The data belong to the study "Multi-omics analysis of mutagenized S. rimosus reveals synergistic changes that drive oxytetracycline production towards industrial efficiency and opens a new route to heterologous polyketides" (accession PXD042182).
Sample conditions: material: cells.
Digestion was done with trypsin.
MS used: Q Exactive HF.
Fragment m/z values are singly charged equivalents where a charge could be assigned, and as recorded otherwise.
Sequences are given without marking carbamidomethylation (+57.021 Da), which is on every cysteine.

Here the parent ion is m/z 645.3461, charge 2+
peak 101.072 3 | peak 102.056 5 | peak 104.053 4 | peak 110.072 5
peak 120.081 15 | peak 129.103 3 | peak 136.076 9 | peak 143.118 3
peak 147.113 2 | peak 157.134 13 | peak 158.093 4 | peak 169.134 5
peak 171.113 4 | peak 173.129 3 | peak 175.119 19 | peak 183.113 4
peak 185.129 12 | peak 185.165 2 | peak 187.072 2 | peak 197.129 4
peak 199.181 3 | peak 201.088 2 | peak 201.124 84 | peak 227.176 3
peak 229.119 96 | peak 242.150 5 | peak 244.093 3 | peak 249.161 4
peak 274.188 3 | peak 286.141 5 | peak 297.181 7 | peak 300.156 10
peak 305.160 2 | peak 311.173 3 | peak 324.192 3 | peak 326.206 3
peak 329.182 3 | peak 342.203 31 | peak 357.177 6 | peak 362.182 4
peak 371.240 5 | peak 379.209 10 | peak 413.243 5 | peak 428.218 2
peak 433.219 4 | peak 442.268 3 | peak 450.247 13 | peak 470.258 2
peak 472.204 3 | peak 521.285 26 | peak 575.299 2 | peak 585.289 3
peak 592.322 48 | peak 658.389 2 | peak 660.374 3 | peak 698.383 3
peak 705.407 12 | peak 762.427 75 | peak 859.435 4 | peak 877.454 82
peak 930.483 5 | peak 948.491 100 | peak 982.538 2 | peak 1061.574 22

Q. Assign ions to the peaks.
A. 120.081 = imm(F) | 143.118 = internal GL-CO | 157.134 = internal LA-CO | 158.093 = y1-NH3 | 171.113 = internal GL | 175.119 = y1 | 185.129 = internal LA | 187.072 = internal AD | 199.181 = internal LL-CO | 201.124 = a2 | 227.176 = internal LL | 229.119 = b2 | 242.150 = internal GLA | 244.093 = internal ADG | 286.141 = internal DGL | 300.156 = internal LAD | 305.160 = y2-NH3 | 324.192 = b3-H2O | 342.203 = b3 | 357.177 = internal LADG | 362.182 = y3-NH3 | 379.209 = y3 | 413.243 = b4 | 433.219 = y4-NH3 | 450.247 = y4 | 521.285 = y5 | 575.299 = y6-NH3 | 585.289 = b6 | 592.322 = y6 | 705.407 = y7 | 762.427 = y8 | 877.454 = y9 | 930.483 = y10-H2O | 948.491 = y10 | 1061.574 = y11

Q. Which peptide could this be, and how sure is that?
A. DLLADGLAAAGFR - 0.99

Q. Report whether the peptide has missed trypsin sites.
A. The peptide contains none.

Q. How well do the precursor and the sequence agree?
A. Calc. m/z 645.3461, error +0.1 ppm.

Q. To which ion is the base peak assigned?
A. At m/z 948.491: y10, corresponding to the last 10 residues (ADGLAAAGFR), charge 1+.